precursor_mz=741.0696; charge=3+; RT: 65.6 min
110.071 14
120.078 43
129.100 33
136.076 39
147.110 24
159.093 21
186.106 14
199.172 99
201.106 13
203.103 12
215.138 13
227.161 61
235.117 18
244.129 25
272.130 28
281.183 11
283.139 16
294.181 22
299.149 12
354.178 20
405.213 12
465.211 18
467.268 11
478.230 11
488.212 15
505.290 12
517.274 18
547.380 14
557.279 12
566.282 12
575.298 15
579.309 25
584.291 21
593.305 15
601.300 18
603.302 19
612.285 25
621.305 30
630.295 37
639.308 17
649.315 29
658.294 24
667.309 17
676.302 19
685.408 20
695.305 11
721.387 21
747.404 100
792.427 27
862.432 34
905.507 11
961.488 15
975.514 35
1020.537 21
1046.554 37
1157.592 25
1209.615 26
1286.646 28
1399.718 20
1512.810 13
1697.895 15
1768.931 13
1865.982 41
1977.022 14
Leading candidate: LLEPANALIEHDLAAAGVEFK
Reliability: firm
Formula: C101H161N25O31 | Mass error: +3.6 ppm | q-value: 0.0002 | Precursor neutral mass: 2220.187 Da | Cleavage: one end was not made by the enzyme
Fragment assignments: y2 at 294.181, y5 at 579.309, y7 at 721.387, y8 at 792.427, y9 at 905.507, y10 at 1020.537, y11 at 1157.592, y12 at 1286.646, y13 at 1399.718, y14 at 1512.810, y16 at 1697.895, y17 at 1768.931, y18 at 1865.982, y3-H2O at 405.213, y19-H2O at 1977.022, PAN internal at 283.139, PANA internal at 354.178, immonium H at 110.071, immonium F at 120.078

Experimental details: Proteins were digested with trypsin.